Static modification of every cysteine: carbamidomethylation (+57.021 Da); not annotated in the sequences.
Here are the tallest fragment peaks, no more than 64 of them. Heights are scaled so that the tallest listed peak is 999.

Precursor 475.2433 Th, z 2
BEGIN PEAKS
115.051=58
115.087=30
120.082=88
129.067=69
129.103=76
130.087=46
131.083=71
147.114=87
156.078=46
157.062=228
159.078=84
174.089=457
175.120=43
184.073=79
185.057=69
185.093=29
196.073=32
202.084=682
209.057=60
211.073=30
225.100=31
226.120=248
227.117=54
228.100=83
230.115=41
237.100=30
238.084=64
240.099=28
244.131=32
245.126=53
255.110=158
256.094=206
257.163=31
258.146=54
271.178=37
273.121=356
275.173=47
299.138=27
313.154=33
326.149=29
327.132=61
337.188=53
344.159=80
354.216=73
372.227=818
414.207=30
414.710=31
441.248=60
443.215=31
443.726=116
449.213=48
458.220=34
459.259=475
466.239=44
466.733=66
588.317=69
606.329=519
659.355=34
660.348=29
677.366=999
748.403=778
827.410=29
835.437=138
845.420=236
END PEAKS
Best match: NSAAFSPQK
Assignment confidence: 0.99
Precursor error: +5.8 ppm
Matched intensity: 82%
Protein's organism: Homo sapiens
Stretches of unproven order: none
Peak identities:
BEGIN PEAKS
115.051=58 = unknown
115.087=30 = unknown
120.082=88 = immonium F
129.067=69 = unknown
129.103=76 = y1-H2O
130.087=46 = y1-NH3
131.083=71 = int SA-CO
147.114=87 = y1
156.078=46 = unknown
157.062=228 = unknown
159.078=84 = int SA
174.089=457 = a2
175.120=43 = unknown
184.073=79 = b2-H2O
185.057=69 = b2-NH3
185.093=29 = int SP
196.073=32 = unknown
202.084=682 = b2
209.057=60 = unknown
211.073=30 = unknown
225.100=31 = unknown
226.120=248 = int PQ
227.117=54 = unknown
228.100=83 = unknown
230.115=41 = int SAA
237.100=30 = unknown
238.084=64 = unknown
240.099=28 = unknown
244.131=32 = unknown
245.126=53 = a3
255.110=158 = b3-H2O
256.094=206 = b3-NH3
257.163=31 = y2-H2O
258.146=54 = y2-NH3
271.178=37 = unknown
273.121=356 = b3
275.173=47 = y2
299.138=27 = unknown
313.154=33 = int SPQ
326.149=29 = b4-H2O
327.132=61 = b4-NH3
337.188=53 = unknown
344.159=80 = b4
354.216=73 = y3-H2O
372.227=818 = y3
414.207=30 = unknown
414.710=31 = unknown
441.248=60 = y4-H2O
443.215=31 = unknown
443.726=116 = unknown
449.213=48 = unknown
458.220=34 = unknown
459.259=475 = y4
466.239=44 = prec-H2O^2
466.733=66 = prec-NH3^2
588.317=69 = y5-H2O
606.329=519 = y5
659.355=34 = y6-H2O
660.348=29 = unknown
677.366=999 = y6
748.403=778 = y7
827.410=29 = unknown
835.437=138 = y8
845.420=236 = unknown
END PEAKS

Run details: The biological material was derived from Homo sapiens. Protein digestion was performed with trypsin. These are HCD spectra.